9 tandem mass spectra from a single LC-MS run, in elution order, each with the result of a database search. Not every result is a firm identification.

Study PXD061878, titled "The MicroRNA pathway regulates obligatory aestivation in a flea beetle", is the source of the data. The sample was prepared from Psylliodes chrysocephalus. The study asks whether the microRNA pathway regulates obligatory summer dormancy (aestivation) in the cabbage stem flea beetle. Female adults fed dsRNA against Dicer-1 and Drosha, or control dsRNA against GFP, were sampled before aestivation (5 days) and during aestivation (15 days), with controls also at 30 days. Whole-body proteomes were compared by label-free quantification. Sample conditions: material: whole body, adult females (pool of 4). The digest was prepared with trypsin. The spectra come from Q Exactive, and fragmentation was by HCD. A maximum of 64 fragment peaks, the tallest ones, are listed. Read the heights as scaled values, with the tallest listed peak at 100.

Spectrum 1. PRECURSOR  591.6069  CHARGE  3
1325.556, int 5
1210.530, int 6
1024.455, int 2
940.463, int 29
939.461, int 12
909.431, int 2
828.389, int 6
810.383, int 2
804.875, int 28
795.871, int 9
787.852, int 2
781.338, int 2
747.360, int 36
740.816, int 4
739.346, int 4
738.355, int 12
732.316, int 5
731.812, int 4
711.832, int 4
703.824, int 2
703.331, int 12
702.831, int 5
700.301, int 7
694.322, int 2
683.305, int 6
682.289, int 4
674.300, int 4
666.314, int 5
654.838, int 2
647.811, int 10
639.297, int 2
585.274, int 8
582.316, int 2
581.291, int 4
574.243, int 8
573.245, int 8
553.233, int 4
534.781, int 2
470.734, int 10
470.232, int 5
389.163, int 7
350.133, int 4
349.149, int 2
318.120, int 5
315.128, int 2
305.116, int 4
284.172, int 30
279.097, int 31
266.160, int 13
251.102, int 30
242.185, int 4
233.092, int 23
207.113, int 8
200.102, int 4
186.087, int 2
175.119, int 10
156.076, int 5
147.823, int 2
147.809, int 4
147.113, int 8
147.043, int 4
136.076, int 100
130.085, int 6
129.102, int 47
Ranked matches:
1. YDAQDTHLKDWDHK isolated at M+1 - very strong, 99%
Modifications: none | Monoisotopic mass: 1770.7962 Da | Explained intensity: 67% | Bond coverage: 10 of 13 | Neutral mass: 1771.799 Da (M+1 peak)
Fragment ions: 129.102 y1-H2O, 130.085 y1-NH3, 136.076 imm(Y), 147.113 y1, 200.102 y3++, 242.185 internal LK, 251.102 a2, 266.160 y2-H2O, 279.097 b2, 284.172 y2, 315.128 internal DAQ, 350.133 b3, 581.291 y9-H2O++, 585.274 y4, 639.297 y10-NH3++, 647.811 y10++, 682.289 y5-H2O, 700.301 y5, 702.831 y11-H2O++, 703.331 y11-NH3++, 711.832 y11++, 738.355 y12-H2O++, 747.360 y12++, 795.871 y13-H2O++, 804.875 y13++, 810.383 y6-H2O, 828.389 y6

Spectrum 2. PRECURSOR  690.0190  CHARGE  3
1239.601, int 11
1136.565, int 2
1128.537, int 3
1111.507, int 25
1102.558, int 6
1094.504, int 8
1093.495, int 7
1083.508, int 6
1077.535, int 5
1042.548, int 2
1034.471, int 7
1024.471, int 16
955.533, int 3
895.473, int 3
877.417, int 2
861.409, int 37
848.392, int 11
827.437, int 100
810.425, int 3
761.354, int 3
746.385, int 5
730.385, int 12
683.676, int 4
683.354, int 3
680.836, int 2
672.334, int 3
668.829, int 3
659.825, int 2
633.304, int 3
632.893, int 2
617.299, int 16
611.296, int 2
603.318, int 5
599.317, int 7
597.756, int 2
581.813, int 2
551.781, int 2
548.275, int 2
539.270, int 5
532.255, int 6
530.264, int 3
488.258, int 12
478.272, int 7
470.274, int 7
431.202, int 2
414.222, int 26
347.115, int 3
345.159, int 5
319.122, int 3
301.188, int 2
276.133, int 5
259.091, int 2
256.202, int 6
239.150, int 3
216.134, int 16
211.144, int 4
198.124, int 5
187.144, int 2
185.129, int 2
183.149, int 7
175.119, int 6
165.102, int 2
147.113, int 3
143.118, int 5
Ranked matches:
1. VRVDEFDYSKPLEGQQR isolated at M+2 - very strong, 99%
Modifications: none | Monoisotopic mass: 2065.0229 Da | Explained intensity: 74% | Bond coverage: 11 of 16 | Neutral mass: 2067.035 Da (M+2 peak)
Fragment ions: 175.119 y1, 183.149 internal PL-CO, 198.124 internal SK-H2O, 211.144 internal PL, 216.134 internal SK, 239.150 b2-NH3, 414.222 y7++, 470.274 b4, 478.272 y8++, 488.258 y4, 599.317 b5, 603.318 y10++, 611.296 b10-H2O++, 617.299 y5, 659.825 b11-H2O++, 668.829 b11++, 683.676 parent-NH3+++, 730.385 y6, 746.385 b6, 827.437 y7, 861.409 b7, 955.533 y8, 1024.471 b8, 1083.508 a9, 1093.495 b9-H2O, 1094.504 b9-H2O isotope, 1111.507 b9, 1239.601 b10

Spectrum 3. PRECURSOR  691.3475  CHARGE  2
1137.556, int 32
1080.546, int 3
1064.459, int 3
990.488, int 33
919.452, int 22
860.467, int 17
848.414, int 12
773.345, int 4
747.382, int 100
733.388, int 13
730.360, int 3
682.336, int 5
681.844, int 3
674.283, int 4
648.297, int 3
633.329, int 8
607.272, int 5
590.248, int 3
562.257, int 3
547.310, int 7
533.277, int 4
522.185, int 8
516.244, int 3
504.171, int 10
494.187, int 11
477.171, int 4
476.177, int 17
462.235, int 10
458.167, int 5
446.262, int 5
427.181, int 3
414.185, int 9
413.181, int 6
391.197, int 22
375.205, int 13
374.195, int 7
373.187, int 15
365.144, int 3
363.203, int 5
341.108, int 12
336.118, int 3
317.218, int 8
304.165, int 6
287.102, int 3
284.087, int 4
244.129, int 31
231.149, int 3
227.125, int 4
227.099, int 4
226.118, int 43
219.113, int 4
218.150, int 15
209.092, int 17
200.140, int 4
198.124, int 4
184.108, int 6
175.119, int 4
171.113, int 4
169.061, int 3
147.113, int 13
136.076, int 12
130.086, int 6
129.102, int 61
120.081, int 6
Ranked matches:
1. DKFAADWTEVAK isolated at M+1 - very strong, 99%
Modifications: none | Monoisotopic mass: 1379.6721 Da | Explained intensity: 56% | Bond coverage: 11 of 11 | Neutral mass: 1380.680 Da (M+1 peak)
Fragment ions: 120.081 imm(F), 129.102 y1-H2O, 130.086 y1-NH3, 147.113 y1, 171.113 internal VA, 200.140 y2-H2O, 218.150 y2, 219.113 internal FA, 226.118 b2-H2O, 227.099 b2-NH3, 244.129 b2, 317.218 y3, 363.203 a3, 373.187 b3-H2O, 391.197 b3, 446.262 y4, 462.235 b4, 516.244 b5-NH3, 533.277 b5, 547.310 y5, 633.329 y11++, 648.297 b6, 681.844 parent-H2O++, 682.336 parent-NH3++, 733.388 y6, 848.414 y7, 919.452 y8, 990.488 y9, 1064.459 b9, 1137.556 y10

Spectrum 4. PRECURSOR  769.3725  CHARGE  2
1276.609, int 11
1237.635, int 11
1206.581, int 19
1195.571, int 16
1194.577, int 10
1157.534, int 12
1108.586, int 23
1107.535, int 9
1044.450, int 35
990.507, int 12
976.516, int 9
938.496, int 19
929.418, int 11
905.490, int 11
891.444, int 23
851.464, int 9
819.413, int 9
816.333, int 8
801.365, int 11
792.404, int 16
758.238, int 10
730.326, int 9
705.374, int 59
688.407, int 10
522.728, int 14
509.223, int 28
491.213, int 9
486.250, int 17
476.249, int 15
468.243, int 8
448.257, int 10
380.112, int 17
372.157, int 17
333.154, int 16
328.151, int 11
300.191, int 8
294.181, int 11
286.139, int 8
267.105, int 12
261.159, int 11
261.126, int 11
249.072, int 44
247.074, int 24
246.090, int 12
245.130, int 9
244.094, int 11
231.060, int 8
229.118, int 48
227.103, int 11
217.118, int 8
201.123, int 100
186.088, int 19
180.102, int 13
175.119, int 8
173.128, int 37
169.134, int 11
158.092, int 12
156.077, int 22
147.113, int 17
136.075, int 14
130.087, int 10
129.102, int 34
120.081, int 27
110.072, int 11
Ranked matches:
1. LM(ox)AEAWTLEATER isolated at M+1 - very weak, 30%
2. anything else - moderate, 70%
Neutral mass: 1536.730 Da (M+1 peak)
Fragment ions: 158.092 y1-NH3, 175.119 y1, 261.126 b2, 468.243 b5-CH4SO, 476.249 y4, 801.365 b7-H2O, 819.413 y7, 1276.609 y11

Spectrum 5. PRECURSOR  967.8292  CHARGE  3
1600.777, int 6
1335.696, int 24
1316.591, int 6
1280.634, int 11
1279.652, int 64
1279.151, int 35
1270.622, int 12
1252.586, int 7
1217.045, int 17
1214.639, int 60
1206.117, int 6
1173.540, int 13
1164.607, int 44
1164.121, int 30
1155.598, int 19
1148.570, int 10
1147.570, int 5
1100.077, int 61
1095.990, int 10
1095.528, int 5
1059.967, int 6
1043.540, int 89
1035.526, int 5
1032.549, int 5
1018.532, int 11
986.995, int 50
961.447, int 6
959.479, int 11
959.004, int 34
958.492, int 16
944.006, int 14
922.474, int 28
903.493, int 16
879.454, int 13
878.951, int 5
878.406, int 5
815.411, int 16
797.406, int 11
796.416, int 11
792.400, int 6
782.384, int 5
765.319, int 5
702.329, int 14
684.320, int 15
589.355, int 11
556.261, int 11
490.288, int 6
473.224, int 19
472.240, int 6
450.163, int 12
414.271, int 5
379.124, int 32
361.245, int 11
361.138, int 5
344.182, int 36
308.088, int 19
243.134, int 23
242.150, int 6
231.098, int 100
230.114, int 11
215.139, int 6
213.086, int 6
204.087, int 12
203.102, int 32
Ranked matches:
1. TEIETQIIESRPQEVDESVQVETLK isolated at M+1 - very strong, 99%
Modifications: none | Monoisotopic mass: 2899.4662 Da | Explained intensity: 67% | Bond coverage: 12 of 24 | Neutral mass: 2900.466 Da (M+1 peak)
Fragment ions: 203.102 a2, 213.086 b2-H2O, 215.139 internal TL, 230.114 internal TQ, 231.098 b2, 242.150 internal QI, 243.134 internal EI, 344.182 b3, 361.245 y3, 472.240 internal IETQ, 473.224 b4, 490.288 y4, 556.261 b5-H2O, 589.355 y5, 684.320 b6-H2O, 702.329 b6, 792.400 y14-NH3++, 797.406 b7-H2O, 815.411 b7, 878.951 y15++, 879.454 y15++ isotope, 922.474 y16++, 986.995 y17++, 1032.549 y9, 1043.540 y18++, 1100.077 y19++, 1155.598 y20-NH3++, 1214.639 y21++, 1270.622 b22++, 1279.151 y22++, 1279.652 y22++ isotope, 1335.696 y23++

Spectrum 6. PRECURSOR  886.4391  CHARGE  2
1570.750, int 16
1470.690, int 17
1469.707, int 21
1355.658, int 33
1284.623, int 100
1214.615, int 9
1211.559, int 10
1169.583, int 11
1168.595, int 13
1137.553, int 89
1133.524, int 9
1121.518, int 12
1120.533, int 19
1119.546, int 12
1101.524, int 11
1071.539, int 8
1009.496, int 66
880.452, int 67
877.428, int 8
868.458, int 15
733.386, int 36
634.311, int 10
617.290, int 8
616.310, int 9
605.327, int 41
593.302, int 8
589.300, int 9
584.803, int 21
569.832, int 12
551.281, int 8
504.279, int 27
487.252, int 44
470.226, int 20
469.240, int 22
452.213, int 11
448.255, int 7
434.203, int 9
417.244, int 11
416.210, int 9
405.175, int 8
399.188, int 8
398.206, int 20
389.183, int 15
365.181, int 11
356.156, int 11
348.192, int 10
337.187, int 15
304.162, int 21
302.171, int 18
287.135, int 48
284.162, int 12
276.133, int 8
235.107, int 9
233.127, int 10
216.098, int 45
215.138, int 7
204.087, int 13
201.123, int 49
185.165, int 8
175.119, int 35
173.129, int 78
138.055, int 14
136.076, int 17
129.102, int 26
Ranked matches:
1. SITNAFQEFQTSLER isolated at M+1 - very strong, 99%
Modifications: none | Monoisotopic mass: 1769.8584 Da | Explained intensity: 74% | Bond coverage: 13 of 14 | Neutral mass: 1770.864 Da (M+1 peak)
Fragment ions: 173.129 a2, 175.119 y1, 201.123 b2, 215.138 internal IT, 216.098 internal TN, 276.133 internal FQ, 284.162 b3-H2O, 287.135 y2-NH3, 302.171 b3, 304.162 y2, 398.206 b4-H2O, 399.188 b4-NH3, 405.175 internal FQE, 416.210 b4, 417.244 y3, 434.203 internal TNAF, 469.240 b5-H2O, 470.226 b5-NH3, 487.252 b5, 504.279 y4, 605.327 y5, 616.310 b6-H2O, 617.290 b6-NH3, 733.386 y6, 877.428 parent-NH3++, 880.452 y7, 1009.496 y8, 1119.546 y9-H2O, 1120.533 y9-NH3, 1137.553 y9, 1284.623 y10, 1355.658 y11, 1469.707 y12, 1570.750 y13

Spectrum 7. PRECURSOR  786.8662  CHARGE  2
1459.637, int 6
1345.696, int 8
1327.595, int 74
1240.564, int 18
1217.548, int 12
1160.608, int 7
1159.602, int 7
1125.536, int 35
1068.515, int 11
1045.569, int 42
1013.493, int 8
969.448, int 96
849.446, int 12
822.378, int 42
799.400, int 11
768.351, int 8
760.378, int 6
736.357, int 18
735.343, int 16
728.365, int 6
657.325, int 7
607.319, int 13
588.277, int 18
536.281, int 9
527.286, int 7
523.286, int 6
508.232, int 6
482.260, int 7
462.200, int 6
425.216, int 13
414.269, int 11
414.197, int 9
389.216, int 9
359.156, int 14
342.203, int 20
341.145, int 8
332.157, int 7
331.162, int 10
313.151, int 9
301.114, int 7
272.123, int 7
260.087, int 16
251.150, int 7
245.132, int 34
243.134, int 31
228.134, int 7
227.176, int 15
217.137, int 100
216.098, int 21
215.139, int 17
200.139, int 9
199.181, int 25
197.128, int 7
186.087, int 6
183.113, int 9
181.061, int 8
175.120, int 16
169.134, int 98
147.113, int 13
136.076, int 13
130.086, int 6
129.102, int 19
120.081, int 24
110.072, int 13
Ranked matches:
1. LMSDGVFSFYSYR isolated at M+1 - very strong, 99%
Modifications: none | Monoisotopic mass: 1570.7126 Da | Explained intensity: 47% | Bond coverage: 10 of 12 | Neutral mass: 1571.718 Da (M+1 peak)
Fragment ions: 120.081 imm(F), 136.076 imm(Y), 175.120 y1, 217.137 a2, 245.132 b2, 260.087 internal SDG, 272.123 internal DGV, 359.156 internal SDGV, 425.216 y3, 588.277 y4, 735.343 y5, 822.378 y6, 969.448 y7, 1068.515 y8, 1125.536 y9, 1240.564 y10, 1327.595 y11

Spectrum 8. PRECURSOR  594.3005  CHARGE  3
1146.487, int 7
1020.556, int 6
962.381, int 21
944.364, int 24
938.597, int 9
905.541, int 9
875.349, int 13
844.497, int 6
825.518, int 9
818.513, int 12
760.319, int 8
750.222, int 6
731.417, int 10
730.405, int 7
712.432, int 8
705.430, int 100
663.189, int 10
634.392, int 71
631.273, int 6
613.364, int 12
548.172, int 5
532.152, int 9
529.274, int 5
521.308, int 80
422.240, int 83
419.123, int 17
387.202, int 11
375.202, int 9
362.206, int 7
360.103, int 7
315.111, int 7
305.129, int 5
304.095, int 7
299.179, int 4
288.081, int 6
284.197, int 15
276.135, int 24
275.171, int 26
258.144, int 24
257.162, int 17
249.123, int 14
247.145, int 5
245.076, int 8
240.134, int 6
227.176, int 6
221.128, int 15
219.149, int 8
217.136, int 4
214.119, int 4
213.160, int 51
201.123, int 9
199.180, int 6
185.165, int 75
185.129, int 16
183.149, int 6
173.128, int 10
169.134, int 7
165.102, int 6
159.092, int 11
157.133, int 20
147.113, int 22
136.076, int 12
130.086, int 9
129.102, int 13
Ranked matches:
1. VLMGDDEDSLALVFQK isolated at M+1 - very strong, 99%
Modifications: none | Monoisotopic mass: 1778.8761 Da | Explained intensity: 77% | Bond coverage: 11 of 15 | Neutral mass: 1779.880 Da (M+1 peak)
Fragment ions: 129.102 y1-H2O, 130.086 y1-NH3, 147.113 y1, 157.133 internal LA-CO, 173.128 internal SL-CO, 185.129 internal LA, 185.165 a2, 201.123 internal SL, 213.160 b2, 219.149 internal VF-CO, 245.076 internal DE, 247.145 internal VF, 257.162 y2-H2O, 258.144 y2-NH3, 275.171 y2, 276.135 internal FQ, 284.197 internal ALV, 288.081 internal GDD, 304.095 internal MGD, 360.103 internal DDE, 375.202 internal VFQ, 419.123 internal MGDD, 422.240 y3, 521.308 y4, 631.273 b6, 634.392 y5, 705.430 y6, 760.319 b7, 818.513 y7, 875.349 b8, 905.541 y8, 944.364 b9-H2O, 962.381 b9

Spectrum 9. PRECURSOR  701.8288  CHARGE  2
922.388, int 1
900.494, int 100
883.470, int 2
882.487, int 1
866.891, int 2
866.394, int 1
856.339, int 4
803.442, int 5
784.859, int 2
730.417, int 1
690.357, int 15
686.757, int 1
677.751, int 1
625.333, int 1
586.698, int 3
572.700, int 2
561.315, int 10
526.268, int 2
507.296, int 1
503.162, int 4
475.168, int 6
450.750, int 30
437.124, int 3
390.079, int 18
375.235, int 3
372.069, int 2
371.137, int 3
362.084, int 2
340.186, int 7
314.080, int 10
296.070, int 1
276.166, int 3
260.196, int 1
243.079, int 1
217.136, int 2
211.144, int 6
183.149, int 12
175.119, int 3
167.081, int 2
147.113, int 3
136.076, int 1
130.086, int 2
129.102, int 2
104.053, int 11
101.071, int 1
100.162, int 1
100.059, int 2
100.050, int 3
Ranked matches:
1. C(pyrocam)DMIPIEWVTR - moderate, 70%
2. anything else - very weak, 30%
Neutral mass: 1401.643 Da
Fragment ions: 104.053 imm(M), 175.119 y1, 183.149 internal IP-CO, 211.144 internal IP, 276.166 y2, 340.186 internal PIE, 362.084 a3, 372.069 b3-H2O, 375.235 y3, 390.079 b3, 450.750 y7++, 475.168 a4, 503.162 b4, 507.296 y8++, 526.268 internal PIEW, 561.315 y4, 625.333 internal PIEWV, 690.357 y5, 803.442 y6, 882.487 y7-H2O, 883.470 y7-NH3, 900.494 y7